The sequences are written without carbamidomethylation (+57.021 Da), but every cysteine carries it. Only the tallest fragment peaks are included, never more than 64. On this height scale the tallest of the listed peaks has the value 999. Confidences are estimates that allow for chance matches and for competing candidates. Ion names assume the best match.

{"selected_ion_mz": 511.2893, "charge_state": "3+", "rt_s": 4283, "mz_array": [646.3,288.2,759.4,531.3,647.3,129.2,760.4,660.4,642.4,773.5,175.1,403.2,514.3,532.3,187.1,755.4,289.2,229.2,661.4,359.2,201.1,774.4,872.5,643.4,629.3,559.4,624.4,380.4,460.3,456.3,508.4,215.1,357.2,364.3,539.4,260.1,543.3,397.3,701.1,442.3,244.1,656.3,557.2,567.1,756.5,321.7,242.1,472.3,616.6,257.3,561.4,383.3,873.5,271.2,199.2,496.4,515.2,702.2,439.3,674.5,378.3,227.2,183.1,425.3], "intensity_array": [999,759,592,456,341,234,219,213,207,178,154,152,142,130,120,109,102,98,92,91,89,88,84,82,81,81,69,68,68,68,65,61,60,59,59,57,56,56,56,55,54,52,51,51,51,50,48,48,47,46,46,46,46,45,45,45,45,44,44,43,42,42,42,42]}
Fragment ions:
m/z 175.1: y1
m/z 242.1: b2-H2O
m/z 260.1: b2
m/z 288.2: y2
m/z 359.2: b3
m/z 380.4: y6^2
m/z 403.2: y3
m/z 442.3: b4-H2O
m/z 460.3: b4
m/z 514.3: y4-NH3
m/z 515.2: y4-NH3 13C
m/z 531.3: y4
m/z 532.3: y4 13C
m/z 559.4: b5
m/z 629.3: y5-NH3
m/z 642.4: b6-H2O
m/z 643.4: b6-H2O 13C
m/z 646.3: y5
m/z 647.3: y5 13C
m/z 660.4: b6
m/z 661.4: b6 13C
m/z 701.1: y12^2
m/z 755.4: b7-H2O
m/z 759.4: y6
m/z 760.4: y6 13C
m/z 773.5: b7
m/z 774.4: b7 13C
m/z 872.5: y7
m/z 873.5: y7 13C
Candidate: MKVTVTILDQDLR
Confidence in the match: 98%
PTMs: none; Molecular formula: C66H118N18O21S; Mass error: +1.4 ppm; Share of listed intensity explained: 72%; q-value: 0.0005; Order not fixed by the main ion series: none

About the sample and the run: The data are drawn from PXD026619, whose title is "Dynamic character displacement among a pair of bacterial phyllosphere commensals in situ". The study covers Rhizobium sp. Leaf68 and Sphingomonas sp. Leaf257. Proteins were cut into peptides with trypsin. MS instrument: Orbitrap Fusion | fragmentation: HCD. Fragment masses are of low resolution, good to about 0.5 m/z.